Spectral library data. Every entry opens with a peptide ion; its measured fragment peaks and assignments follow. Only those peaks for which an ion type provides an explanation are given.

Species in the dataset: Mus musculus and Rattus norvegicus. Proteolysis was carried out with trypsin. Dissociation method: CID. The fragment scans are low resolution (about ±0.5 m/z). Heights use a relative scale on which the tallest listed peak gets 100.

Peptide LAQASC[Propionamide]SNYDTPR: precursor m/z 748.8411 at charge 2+
• 272.12 ... 27% (y2)
• 313.15 ... 13% (b3)
• 373.19 ... 35% (y3)
• 384.17 ... 13% (b4)
• 453.23 ... 6% (b5-H2O)
• 470.22 ... 8% (y4-H2O)
• 471.28 ... 11% (b5)
• 488.19 ... 33% (y4)
• 645.27 ... 11% (b6)
• 647.80 ... 83% (y11-H2O²⁺)
• 651.24 ... 29% (y5)
• 656.73 ... 40% (y11²⁺)
• 683.52 ... 12% (y12-H2O²⁺)
• 692.37 ... 13% (y12²⁺)
• 765.32 ... 34% (y6)
• 834.33 ... 7% (y7-H2O)
• 846.36 ... 5% (b8)
• 852.40 ... 89% (y7)
• 1008.42 ... 5% (y8-H2O)
• 1009.37 ... 14% (b9)
• 1026.41 ... 85% (y8)
• 1095.46 ... 9% (y9-H2O)
• 1106.53 ... 3% (b10-H2O)
• 1107.52 ... 4% (b10-NH3)
• 1113.45 ... 100% (y9)
• 1124.53 ... 29% (b10)
• 1166.45 ... 10% (y10-H2O)
• 1184.55 ... 64% (y10)
• 1225.49 ... 27% (b11)
Chance of being right: 90%